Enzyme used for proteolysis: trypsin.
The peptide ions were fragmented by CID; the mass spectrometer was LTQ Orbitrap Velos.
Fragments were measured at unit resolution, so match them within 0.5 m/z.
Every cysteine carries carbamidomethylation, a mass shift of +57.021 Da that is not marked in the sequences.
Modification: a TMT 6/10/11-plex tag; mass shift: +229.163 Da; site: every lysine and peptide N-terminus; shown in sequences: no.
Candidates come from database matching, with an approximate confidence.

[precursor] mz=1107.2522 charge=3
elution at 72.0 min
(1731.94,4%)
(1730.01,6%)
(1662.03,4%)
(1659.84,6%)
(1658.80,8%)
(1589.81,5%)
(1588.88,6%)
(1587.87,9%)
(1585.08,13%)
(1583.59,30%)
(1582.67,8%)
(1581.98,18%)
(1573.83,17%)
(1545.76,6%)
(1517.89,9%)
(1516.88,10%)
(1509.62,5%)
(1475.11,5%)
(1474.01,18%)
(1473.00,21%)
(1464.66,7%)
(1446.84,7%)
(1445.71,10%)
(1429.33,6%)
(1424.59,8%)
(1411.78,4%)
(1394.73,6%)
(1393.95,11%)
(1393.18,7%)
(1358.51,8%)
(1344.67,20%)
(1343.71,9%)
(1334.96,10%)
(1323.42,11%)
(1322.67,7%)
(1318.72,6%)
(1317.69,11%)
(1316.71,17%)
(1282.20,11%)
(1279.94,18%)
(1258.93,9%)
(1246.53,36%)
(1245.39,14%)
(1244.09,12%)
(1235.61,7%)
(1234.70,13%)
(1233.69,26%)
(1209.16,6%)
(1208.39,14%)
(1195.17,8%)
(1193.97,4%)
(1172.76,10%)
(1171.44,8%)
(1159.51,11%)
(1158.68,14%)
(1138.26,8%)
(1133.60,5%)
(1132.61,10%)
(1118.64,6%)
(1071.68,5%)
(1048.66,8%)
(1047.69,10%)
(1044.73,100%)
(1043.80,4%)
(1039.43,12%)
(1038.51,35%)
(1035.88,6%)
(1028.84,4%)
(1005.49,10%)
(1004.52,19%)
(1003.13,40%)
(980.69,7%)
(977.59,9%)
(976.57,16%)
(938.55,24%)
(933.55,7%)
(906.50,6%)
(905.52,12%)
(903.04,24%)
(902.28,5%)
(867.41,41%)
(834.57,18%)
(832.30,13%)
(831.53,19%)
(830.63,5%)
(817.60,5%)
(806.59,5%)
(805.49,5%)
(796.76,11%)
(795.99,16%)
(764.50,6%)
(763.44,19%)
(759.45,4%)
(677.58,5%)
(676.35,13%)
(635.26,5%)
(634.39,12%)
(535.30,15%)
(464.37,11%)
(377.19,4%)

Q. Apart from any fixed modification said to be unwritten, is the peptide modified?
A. No modification to report.

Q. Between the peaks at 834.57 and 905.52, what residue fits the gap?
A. The gap amounts to 70.95; the matching residue is alanine (A) at residue mass 71.04.

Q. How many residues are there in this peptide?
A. Its length is 29 residues.

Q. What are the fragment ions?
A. y6 at 676.35; y7 at 805.49; y8 at 933.55; y9 at 1004.52; y10 at 1132.61; y12 at 1316.71; y13 at 1445.71; y14 at 1516.88; y15 at 1587.87; y16 at 1658.80; y17 at 1730.01; y21^2 at 1172.76; y22^2 at 1208.39; y23^2 at 1244.09; y25^2 at 1343.71; y26^2 at 1393.18; b1 at 377.19; b2 at 464.37; b3 at 535.30; b4 at 634.39; b5 at 763.44; b6 at 834.57; b7 at 905.52; b8 at 976.57; b9 at 1047.69; b10 at 1118.64; b11 at 1233.69; b12^2 at 795.99; b13 at 1662.03; b13^2 at 831.53; b14^2 at 867.41; b18^2 at 1038.51; b20^2 at 1158.68; b23^2 at 1322.67; b24^2 at 1358.51; b4 iso1 at 635.26; b5 iso1 at 764.50; b7 iso1 at 906.50; b8 iso1 at 977.59; y9 iso1 at 1005.49; b9 iso1 at 1048.66; y10 iso1 at 1133.60; b11 iso1 at 1234.70; y12 iso1 at 1317.69; y13 iso1 at 1446.84; y14 iso1 at 1517.89; y15 iso1 at 1588.88; y16 iso1 at 1659.84

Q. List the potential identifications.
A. FSAVEAAAAADKAAAAEALQAQEAMVAER, secure

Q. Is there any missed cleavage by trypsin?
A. Yes: after K12 (1 in all).

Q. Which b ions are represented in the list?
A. b1, b2, b3, b4, b5, b6, b7, b8, b9, b10, b11, b12, b13, b14, b18, b20, b23 and b24.

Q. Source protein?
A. Uncharacterized protein (PECAL_4P11630, A0A8J2X0R4), residues 274 to 302; it is shared, with other genes numbering 1.